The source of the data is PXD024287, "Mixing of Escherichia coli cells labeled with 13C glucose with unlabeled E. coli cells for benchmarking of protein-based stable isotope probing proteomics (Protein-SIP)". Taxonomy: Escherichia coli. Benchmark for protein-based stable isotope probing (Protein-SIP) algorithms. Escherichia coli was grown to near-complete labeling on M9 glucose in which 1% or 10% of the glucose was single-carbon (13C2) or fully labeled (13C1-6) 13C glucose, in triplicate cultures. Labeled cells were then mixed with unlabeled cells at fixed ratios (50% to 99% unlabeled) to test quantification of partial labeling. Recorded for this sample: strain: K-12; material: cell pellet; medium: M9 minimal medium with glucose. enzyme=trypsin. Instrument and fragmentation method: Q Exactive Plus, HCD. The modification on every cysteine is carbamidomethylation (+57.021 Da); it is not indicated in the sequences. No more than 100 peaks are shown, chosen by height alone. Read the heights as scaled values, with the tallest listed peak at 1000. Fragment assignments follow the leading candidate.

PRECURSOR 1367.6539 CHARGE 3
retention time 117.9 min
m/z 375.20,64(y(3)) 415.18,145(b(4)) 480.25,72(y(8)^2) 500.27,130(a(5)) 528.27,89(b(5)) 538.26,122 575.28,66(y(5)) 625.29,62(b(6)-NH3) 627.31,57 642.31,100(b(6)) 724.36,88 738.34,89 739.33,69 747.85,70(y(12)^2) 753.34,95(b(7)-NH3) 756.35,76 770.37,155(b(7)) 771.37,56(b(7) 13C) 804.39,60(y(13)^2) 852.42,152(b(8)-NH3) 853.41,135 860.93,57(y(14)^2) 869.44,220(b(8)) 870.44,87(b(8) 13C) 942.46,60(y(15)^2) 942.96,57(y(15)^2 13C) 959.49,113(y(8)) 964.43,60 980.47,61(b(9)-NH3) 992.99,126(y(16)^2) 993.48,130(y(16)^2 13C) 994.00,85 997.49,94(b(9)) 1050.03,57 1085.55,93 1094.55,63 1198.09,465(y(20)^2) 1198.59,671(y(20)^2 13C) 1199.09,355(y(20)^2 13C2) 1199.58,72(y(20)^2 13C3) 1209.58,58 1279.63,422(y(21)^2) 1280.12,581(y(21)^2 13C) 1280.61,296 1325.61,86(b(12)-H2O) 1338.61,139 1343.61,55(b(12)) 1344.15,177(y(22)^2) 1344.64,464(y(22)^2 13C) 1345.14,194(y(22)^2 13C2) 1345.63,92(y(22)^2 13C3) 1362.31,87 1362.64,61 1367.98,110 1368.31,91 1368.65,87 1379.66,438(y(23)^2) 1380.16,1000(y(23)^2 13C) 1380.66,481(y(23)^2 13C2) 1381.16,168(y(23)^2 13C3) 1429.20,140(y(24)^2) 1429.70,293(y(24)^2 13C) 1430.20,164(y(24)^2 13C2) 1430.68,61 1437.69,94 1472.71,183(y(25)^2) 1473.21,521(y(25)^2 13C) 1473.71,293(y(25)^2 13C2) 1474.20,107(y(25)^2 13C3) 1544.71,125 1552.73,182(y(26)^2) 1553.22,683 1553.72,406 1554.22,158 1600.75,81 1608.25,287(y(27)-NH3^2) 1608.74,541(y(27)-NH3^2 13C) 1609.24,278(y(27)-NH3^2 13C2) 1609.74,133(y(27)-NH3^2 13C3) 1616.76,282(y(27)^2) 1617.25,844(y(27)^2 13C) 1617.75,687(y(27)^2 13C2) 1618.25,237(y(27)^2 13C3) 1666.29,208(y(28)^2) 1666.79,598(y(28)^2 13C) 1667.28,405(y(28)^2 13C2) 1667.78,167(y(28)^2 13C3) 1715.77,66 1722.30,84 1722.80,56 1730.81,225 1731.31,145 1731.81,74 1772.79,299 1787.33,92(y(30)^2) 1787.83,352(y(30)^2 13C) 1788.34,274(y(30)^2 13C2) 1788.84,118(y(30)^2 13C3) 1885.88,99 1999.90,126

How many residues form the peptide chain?
35 residues long.

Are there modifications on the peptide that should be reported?
No, none.

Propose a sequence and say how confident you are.
1. IEDGINQVQCSVAEYPEAITYLLEQYDRVEAEEAR (0.99)
Apparently also in the isolation window: YEDESLNLGDYVEDQIESVTFDR, charge 2, m/z 1368.61; its peaks: y(4) 538.26, y(6) 724.36, y(7) 853.41, y(9) 1094.55, y(10) 1209.58, y(11) 1338.61, y(12) 1437.69, y(13) 1600.75, y(15) 1772.79, y(16) 1885.88